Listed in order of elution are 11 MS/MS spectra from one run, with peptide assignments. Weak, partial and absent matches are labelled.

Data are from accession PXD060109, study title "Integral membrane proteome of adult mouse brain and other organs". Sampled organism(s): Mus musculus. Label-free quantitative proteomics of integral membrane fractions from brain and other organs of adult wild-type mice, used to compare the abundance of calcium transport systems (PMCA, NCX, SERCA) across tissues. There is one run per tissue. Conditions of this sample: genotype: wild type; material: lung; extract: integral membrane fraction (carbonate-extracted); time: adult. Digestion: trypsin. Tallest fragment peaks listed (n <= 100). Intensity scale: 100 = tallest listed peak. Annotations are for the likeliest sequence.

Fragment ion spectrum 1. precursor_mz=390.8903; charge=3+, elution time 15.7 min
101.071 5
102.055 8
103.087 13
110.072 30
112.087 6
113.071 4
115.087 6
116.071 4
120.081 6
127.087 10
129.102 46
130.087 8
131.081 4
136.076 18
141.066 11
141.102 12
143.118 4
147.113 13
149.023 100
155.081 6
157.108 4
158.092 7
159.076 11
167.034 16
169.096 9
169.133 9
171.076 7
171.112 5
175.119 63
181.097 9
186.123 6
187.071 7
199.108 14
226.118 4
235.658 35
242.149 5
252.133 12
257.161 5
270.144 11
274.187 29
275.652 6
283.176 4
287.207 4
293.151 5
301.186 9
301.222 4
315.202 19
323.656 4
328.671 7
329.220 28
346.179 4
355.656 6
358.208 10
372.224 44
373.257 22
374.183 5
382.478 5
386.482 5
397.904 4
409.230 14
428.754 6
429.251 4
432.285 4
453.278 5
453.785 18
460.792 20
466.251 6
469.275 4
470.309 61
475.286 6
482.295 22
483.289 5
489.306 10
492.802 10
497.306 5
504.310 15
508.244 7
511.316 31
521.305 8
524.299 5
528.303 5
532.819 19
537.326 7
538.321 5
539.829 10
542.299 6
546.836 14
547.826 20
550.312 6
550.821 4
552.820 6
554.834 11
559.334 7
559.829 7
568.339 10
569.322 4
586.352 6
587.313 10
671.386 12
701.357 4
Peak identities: 175.119 -> y1, 470.309 -> y4, 235.658 -> y4++, 274.187 -> y2, 373.257 -> y3, 671.386 -> y6, 159.076 -> a2, 492.802 -> y8++, 587.313 -> b5, 187.071 -> b2, 158.092 -> y1-NH3, 112.087 -> immonium R-NH3, 428.754 -> y7++, 550.312 -> y9++, 453.278 -> y4-NH3, 257.161 -> y2-NH3, 157.108 -> y1-H2O, 701.357 -> b6
ID: ADKK[+57.0215]SNPVVR
Estimated confidence: favoured
Alternative assignments: ADK[+57.0215]KSNPVVR - outside chance

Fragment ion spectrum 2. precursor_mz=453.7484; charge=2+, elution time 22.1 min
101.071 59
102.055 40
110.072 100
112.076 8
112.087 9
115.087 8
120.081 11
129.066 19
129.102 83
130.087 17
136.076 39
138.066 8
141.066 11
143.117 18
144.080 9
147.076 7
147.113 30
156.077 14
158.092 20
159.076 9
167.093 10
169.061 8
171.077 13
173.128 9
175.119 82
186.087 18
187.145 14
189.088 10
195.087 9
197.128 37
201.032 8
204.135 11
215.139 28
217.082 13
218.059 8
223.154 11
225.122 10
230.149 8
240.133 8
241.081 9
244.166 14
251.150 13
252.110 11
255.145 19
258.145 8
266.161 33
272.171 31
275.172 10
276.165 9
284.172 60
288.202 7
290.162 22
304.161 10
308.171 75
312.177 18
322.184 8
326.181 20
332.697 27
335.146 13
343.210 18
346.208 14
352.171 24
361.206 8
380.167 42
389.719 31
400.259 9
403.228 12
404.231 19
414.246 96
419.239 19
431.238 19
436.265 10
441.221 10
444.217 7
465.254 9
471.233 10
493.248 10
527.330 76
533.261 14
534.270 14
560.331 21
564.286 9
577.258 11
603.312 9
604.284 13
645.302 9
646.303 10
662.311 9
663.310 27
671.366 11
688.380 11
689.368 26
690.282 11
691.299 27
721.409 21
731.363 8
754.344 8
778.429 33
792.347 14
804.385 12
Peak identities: 110.072 -> immonium H, 414.246 -> y4, 175.119 -> y1, 527.330 -> y5, 308.171 -> internal GHI, 101.071 -> a1, 380.167 -> b4, 778.429 -> y8, 389.719 -> y8++, 272.171 -> y2, 332.697 -> y6++, 352.171 -> a4, 721.409 -> y7, 326.181 -> y3-NH3, 158.092 -> a2, 129.066 -> b1, 255.145 -> y2-NH3, 343.210 -> y3, 186.087 -> b2, 252.110 -> internal GGH, 493.248 -> b5, 112.087 -> immonium R-NH3, 564.286 -> b6, 465.254 -> a5, 361.206 -> y7++, 240.133 -> internal AAP
ID: [+57.0215]-AGGHIAAPR
Estimated confidence: probable
Alternative assignments: none

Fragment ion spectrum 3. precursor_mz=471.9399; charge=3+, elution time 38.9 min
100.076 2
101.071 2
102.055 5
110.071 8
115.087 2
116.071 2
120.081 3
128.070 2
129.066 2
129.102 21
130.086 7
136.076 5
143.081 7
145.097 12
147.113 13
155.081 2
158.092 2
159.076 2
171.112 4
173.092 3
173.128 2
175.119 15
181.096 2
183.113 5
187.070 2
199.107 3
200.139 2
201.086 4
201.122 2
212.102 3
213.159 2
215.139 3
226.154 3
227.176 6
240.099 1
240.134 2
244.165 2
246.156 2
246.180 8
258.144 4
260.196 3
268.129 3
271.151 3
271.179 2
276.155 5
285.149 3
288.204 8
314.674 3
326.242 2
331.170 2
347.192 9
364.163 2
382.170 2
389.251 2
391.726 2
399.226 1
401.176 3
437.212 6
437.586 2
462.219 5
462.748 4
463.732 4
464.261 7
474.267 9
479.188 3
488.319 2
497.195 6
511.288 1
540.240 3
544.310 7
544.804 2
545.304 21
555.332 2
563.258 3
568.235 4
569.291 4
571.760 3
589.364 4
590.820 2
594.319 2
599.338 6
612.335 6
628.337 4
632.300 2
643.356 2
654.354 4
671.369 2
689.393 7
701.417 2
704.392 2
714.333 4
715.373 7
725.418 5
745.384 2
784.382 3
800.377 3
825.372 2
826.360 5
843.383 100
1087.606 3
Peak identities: -
ID: no reliable match

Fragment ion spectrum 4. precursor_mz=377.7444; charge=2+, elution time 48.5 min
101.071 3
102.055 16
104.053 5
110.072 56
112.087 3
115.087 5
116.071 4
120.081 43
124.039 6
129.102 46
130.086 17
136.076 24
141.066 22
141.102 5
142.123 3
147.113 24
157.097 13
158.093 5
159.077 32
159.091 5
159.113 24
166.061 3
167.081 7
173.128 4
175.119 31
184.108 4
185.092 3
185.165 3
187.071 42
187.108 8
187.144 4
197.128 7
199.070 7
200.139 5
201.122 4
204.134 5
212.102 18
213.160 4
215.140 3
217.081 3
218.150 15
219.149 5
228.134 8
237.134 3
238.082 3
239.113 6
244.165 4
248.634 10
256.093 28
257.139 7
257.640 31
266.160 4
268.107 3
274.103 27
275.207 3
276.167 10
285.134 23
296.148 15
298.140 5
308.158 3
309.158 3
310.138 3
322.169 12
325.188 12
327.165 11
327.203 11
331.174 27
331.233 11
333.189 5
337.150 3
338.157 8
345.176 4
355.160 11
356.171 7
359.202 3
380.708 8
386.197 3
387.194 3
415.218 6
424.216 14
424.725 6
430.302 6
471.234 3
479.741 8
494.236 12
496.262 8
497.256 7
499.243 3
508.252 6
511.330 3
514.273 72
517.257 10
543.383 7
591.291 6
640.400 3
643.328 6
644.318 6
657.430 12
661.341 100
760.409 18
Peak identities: 129.102 -> y1-H2O, 147.113 -> y1, 212.102 -> b2, 130.086 -> y1-NH3, 218.150 -> y2, 657.430 -> y6, 325.188 -> b3, 331.233 -> y3, 543.383 -> y5, 430.302 -> y4, 200.139 -> y2-H2O, 184.108 -> a2, 201.122 -> y2-NH3, 640.400 -> y6-NH3, 308.158 -> b3-NH3
ID: PNIVIAK
Estimated confidence: probable
Alternative assignments: none

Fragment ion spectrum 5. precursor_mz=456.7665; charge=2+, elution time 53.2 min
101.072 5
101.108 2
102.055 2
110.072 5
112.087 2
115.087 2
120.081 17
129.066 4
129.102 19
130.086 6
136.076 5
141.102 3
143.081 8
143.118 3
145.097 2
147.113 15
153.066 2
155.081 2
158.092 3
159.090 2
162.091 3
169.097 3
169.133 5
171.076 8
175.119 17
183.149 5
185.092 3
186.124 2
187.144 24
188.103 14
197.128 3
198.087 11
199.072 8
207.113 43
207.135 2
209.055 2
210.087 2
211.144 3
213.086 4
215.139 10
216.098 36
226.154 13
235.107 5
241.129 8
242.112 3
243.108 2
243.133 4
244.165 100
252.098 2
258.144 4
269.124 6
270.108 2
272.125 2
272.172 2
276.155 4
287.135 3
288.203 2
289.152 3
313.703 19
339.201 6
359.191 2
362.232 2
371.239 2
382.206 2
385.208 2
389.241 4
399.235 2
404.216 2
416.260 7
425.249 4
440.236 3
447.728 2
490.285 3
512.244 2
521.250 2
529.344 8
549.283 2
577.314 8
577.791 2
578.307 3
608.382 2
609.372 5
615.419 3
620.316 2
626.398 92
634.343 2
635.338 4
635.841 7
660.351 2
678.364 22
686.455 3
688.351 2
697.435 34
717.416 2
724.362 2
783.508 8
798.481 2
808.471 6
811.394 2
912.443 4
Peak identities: 626.398 -> y5, 216.098 -> b2, 697.435 -> y6, 313.703 -> y5++, 175.119 -> y1, 188.103 -> a2, 198.087 -> b2-H2O, 199.072 -> b2-NH3, 529.344 -> y4, 416.260 -> y3, 339.201 -> internal PIQ, 269.124 -> b3-H2O, 101.072 -> immonium Q, 609.372 -> y5-NH3, 287.135 -> b3, 158.092 -> y1-NH3, 798.481 -> y7, 399.235 -> y3-NH3, 288.203 -> y2, 270.108 -> b3-NH3, 112.087 -> immonium R-NH3
ID: NTAPIQLR
Estimated confidence: secure
Alternative assignments: none

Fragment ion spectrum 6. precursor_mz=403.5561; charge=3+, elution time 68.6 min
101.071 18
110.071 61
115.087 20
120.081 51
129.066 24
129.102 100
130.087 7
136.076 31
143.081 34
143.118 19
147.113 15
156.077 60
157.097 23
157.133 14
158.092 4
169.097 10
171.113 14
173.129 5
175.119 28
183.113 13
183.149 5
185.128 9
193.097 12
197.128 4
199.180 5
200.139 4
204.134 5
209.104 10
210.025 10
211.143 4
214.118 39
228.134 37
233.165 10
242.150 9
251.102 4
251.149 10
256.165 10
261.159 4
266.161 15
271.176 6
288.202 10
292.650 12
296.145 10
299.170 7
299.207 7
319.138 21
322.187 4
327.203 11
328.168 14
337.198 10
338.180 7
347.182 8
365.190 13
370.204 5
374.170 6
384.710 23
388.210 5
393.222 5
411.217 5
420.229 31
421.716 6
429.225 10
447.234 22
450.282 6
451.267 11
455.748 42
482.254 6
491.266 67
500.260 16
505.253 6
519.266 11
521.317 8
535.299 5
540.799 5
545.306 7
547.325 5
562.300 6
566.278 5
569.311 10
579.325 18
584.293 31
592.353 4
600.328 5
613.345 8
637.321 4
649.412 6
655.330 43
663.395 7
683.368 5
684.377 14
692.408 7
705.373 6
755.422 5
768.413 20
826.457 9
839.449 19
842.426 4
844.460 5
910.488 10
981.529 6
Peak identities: 129.102 -> internal GV-CO, 491.266 -> y9++, 110.071 -> immonium H, 156.077 -> y1, 655.330 -> y5, 455.748 -> y8++, 214.118 -> internal AAA, 228.134 -> b3, 143.081 -> internal AA, 584.293 -> y4, 420.229 -> y7++, 136.076 -> immonium Y, 129.066 -> b2, 384.710 -> y6++, 157.097 -> internal GV, 447.234 -> y3, 319.138 -> y2, 115.087 -> internal AA-CO, 768.413 -> y6, 839.449 -> y7, 143.118 -> internal VA-CO, 101.071 -> a2, 500.260 -> internal AHKY, 266.161 -> internal HK, 328.168 -> y5++, 171.113 -> internal VA, 157.133 -> internal AL-CO, 292.650 -> y4++, 327.203 -> internal AAAL, 569.311 -> y11++, 256.165 -> internal AAL, 337.198 -> internal AHK, 209.104 -> internal AH, 910.488 -> y8, 429.225 -> y3-H2O, 185.128 -> internal AL, 242.150 -> internal VAA, 299.170 -> b4, 981.529 -> y9, 271.176 -> a4, 450.282 -> internal LAHK, 393.222 -> internal ALAH, 370.204 -> b5, 540.799 -> y10++, 200.139 -> a3, 322.187 -> internal LAH
ID: AGVAAALAHKYH
Estimated confidence: secure
Alternative assignments: none

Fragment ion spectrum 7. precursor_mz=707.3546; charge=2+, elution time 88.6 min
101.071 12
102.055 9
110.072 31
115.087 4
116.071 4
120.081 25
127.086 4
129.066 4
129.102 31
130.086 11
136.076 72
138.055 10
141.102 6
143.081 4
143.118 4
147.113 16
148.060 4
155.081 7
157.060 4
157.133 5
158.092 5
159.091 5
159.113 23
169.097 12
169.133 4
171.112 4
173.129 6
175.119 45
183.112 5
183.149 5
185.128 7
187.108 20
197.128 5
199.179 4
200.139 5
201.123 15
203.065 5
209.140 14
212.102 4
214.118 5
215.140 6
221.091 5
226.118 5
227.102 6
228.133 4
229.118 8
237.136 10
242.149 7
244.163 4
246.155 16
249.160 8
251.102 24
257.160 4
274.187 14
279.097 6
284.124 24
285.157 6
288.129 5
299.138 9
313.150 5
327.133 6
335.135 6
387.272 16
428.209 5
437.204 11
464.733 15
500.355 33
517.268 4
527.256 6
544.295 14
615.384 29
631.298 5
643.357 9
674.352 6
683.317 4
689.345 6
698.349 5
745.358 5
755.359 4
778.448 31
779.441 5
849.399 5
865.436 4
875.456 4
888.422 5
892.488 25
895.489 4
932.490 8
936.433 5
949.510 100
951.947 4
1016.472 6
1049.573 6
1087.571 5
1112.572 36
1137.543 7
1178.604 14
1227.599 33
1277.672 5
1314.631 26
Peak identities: 949.510 -> y8, 136.076 -> immonium Y, 175.119 -> y1, 1112.572 -> y9, 500.355 -> y4, 1227.599 -> y10, 778.448 -> y6, 615.384 -> y5, 1314.631 -> y11, 892.488 -> y7, 284.124 -> b3-H2O, 251.102 -> internal DY-CO, 159.113 -> a2, 187.108 -> b2, 387.272 -> y3, 201.123 -> internal DI-CO, 274.187 -> y2, 169.097 -> b2-H2O, 229.118 -> internal DI, 932.490 -> y8-NH3, 279.097 -> internal DY, 335.135 -> internal YGN, 221.091 -> internal YG, 698.349 -> parent-H2O++, 158.092 -> y1-NH3, 203.065 -> internal SD, 875.456 -> y7-NH3, 257.160 -> y2-NH3
ID: VSDYGNYDIIVR
Estimated confidence: secure
Alternative assignments: none

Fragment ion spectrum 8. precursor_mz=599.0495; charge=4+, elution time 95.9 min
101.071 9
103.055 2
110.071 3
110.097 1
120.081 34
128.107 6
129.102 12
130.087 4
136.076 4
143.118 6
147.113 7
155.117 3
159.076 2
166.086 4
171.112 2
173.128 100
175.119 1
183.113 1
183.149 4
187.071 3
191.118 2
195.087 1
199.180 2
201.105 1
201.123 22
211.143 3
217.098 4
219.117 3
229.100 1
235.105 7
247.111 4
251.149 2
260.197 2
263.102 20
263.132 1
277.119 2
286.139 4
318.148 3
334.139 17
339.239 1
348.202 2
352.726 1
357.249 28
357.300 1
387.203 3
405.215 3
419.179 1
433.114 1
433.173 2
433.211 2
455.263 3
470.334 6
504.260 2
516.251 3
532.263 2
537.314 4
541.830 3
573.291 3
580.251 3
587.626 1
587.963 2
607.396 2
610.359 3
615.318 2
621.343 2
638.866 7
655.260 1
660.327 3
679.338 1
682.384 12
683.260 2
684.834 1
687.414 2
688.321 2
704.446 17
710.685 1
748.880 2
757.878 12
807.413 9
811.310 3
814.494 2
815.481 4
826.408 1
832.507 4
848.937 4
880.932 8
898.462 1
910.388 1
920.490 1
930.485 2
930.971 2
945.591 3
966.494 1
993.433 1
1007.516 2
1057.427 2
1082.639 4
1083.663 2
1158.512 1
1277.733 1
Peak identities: 173.128 -> a2, 120.081 -> immonium F, 357.249 -> y3, 201.123 -> b2, 263.102 -> internal FD, 704.446 -> y6, 334.139 -> internal FDA, 757.878 -> y13++, 129.102 -> y1-H2O, 682.384 -> y12++, 101.071 -> immonium Q, 807.413 -> y14++, 880.932 -> y15++, 638.866 -> y11++, 147.113 -> y1, 143.118 -> internal AV-CO, 470.334 -> y4, 848.937 -> y15-CH4SO++, 247.111 -> internal VM[+15.9949], 1082.639 -> y9, 815.481 -> y7-NH3, 832.507 -> y7, 130.087 -> y1-NH3, 183.149 -> internal LP-CO, 286.139 -> internal DAV, 318.148 -> internal AVM[+15.9949], 211.143 -> internal LP, 110.071 -> immonium H, 187.071 -> internal DA, 219.117 -> internal VM[+15.9949]-CO, 945.591 -> y8, 541.830 -> y9++, 455.263 -> y12+++, 610.359 -> y10++, 516.251 -> b5-H2O, 171.112 -> internal AV, 607.396 -> y5, 748.880 -> y13-H2O++, 433.211 -> internal VFDA, 348.202 -> internal PHL, 260.197 -> y2, 587.963 -> y15+++ isotope, 615.318 -> b6-H2O, 433.173 -> internal DAVM[+15.9949], 159.076 -> internal DA-CO, 251.149 -> internal HI, 687.414 -> y6-NH3, 339.239 -> y3-H2O, 195.087 -> internal GH, 352.726 -> y6++, 183.113 -> b2-H2O, 587.626 -> y15+++, 433.114 -> internal C[+47.9847]SGH, 419.179 -> internal SGHH
ID: TVFDAVM[+15.9949]VC[+47.9847]SGHHIQPHLPLK
Estimated confidence: probable
Alternative assignments: none

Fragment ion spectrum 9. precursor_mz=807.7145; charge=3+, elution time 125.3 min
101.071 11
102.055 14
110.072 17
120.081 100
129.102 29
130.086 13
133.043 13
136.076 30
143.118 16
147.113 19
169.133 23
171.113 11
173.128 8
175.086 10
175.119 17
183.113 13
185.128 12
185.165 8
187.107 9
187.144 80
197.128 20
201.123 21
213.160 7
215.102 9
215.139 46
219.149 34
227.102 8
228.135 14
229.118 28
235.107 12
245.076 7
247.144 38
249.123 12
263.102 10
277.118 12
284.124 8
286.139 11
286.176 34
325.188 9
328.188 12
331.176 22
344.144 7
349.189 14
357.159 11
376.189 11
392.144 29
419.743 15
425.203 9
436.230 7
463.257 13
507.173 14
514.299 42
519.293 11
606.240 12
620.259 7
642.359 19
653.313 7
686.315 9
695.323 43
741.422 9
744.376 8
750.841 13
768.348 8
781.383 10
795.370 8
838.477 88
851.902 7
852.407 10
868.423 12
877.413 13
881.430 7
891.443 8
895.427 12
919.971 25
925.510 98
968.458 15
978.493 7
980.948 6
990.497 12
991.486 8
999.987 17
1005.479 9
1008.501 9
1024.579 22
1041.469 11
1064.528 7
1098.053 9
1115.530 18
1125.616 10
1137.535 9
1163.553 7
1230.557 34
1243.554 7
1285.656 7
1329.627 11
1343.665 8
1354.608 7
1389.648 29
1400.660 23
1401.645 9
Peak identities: 120.081 -> immonium F, 695.323 -> y12++, 392.144 -> internal DFE, 129.102 -> y1-H2O, 1389.648 -> y12, 229.118 -> b2, 331.176 -> y2-H2O, 201.123 -> a2, 147.113 -> y1, 110.072 -> immonium H, 102.055 -> immonium E, 349.189 -> y2, 507.173 -> internal DFED, 130.086 -> y1-NH3, 750.841 -> y13-H2O++, 868.423 -> y7, 328.188 -> internal DVI, 286.139 -> internal DGI, 519.293 -> y4, 376.189 -> b3, 852.407 -> y15++ isotope, 781.383 -> y6, 686.315 -> y12-H2O++, 1005.479 -> y8, 795.370 -> y14++, 284.124 -> internal PEG, 768.348 -> b14-H2O++, 1163.553 -> y10, 344.144 -> internal EDV, 620.259 -> b5, 851.902 -> y15++
ID: IDFEDVIAEPEGTHSFDGIW[+15.9949]K
Estimated confidence: probable
Alternative assignments: none

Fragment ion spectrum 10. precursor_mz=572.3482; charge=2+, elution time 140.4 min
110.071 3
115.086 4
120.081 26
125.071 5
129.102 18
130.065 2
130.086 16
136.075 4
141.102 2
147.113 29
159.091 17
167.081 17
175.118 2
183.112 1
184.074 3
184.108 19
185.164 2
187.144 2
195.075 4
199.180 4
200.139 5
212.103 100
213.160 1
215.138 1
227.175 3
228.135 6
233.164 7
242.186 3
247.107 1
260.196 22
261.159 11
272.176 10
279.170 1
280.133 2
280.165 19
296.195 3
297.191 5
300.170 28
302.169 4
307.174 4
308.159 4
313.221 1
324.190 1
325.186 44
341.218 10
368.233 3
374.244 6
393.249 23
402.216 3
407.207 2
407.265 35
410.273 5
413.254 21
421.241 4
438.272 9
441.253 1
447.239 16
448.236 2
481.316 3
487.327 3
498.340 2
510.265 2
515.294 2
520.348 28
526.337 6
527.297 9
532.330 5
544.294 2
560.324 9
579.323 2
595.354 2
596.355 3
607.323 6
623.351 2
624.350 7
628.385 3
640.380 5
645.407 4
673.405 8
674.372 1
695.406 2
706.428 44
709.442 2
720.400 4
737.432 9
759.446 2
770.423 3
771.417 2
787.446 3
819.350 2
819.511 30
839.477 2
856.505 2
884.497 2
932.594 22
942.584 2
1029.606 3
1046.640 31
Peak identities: 212.103 -> b2, 325.186 -> b3, 706.428 -> y5, 407.265 -> y3, 1046.640 -> y8, 819.511 -> y6, 147.113 -> y1, 300.170 -> internal LW, 520.348 -> y4, 120.081 -> immonium F, 932.594 -> y7, 260.196 -> y2, 413.254 -> internal LLW, 184.108 -> a2, 129.102 -> y1-H2O, 159.091 -> immonium W, 130.086 -> y1-NH3, 447.239 -> internal WLF, 261.159 -> internal LF, 341.218 -> internal NLL, 272.176 -> internal LW-CO, 560.324 -> internal LWLF, 438.272 -> b4, 527.297 -> internal NLLW, 737.432 -> b6, 233.164 -> internal LF-CO, 624.350 -> b5, 374.244 -> internal LFL, 607.323 -> b5-NH3, 228.135 -> internal NL, 526.337 -> internal LLWL, 410.273 -> a4, 200.139 -> internal NL-CO, 297.191 -> a3, 421.241 -> b4-NH3, 199.180 -> internal LL-CO, 307.174 -> b3-H2O, 720.400 -> b6-NH3, 195.075 -> b2-NH3, 308.159 -> b3-NH3, 1029.606 -> y8-NH3, 596.355 -> a5, 227.175 -> internal LL, 242.186 -> y2-H2O, 856.505 -> a7, 884.497 -> b7, 709.442 -> a6
ID: PNLLWLFLK
Estimated confidence: secure
Alternative assignments: none

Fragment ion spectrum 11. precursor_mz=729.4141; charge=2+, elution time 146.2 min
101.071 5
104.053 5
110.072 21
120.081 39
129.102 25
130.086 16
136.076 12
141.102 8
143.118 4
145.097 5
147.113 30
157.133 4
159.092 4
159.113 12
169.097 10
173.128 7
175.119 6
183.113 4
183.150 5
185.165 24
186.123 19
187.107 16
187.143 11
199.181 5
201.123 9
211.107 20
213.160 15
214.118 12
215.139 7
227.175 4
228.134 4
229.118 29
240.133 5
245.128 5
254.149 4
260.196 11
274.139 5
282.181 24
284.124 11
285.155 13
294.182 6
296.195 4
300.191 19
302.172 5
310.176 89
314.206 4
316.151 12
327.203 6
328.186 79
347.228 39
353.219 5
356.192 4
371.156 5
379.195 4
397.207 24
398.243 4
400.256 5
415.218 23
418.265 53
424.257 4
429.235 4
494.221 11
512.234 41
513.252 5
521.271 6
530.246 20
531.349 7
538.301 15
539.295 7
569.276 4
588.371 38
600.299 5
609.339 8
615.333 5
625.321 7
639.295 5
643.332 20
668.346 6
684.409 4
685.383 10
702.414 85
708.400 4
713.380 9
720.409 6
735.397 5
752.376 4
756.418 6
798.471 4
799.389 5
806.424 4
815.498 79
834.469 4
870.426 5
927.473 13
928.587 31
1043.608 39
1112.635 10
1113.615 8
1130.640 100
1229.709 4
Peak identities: 1130.640 -> y11, 310.176 -> b3-H2O, 702.414 -> y7, 328.186 -> b3, 815.498 -> y8, 418.265 -> y4, 512.234 -> b5-H2O, 347.228 -> y3, 1043.608 -> y10, 588.371 -> y6, 928.587 -> y9, 147.113 -> y1, 229.118 -> b2, 129.102 -> y1-H2O, 397.207 -> b4-H2O, 415.218 -> b4, 211.107 -> b2-H2O, 530.246 -> b5, 643.332 -> b6, 300.191 -> a3, 187.107 -> internal SV, 130.086 -> y1-NH3, 927.473 -> b9, 285.155 -> internal ING, 316.151 -> internal SDL, 159.113 -> internal SV-CO, 260.196 -> y2, 169.097 -> internal SV-H2O, 685.383 -> y7-NH3, 1112.635 -> y11-H2O, 201.123 -> a2, 1113.615 -> y11-NH3, 531.349 -> y5, 625.321 -> b6-H2O, 756.418 -> b7, 720.409 -> parent-H2O++, 199.181 -> internal LI-CO, 274.139 -> internal SVS, 400.256 -> y4-H2O, 615.333 -> a6, 1229.709 -> y12, 429.235 -> internal SDLI, 356.192 -> internal NGIA, 228.134 -> internal IN, 684.409 -> y7-H2O, 798.471 -> y8-NH3, 227.175 -> internal LI
ID: [+27.9949]-ISVSDLINGIASLK
Estimated confidence: probable
Alternative assignments: none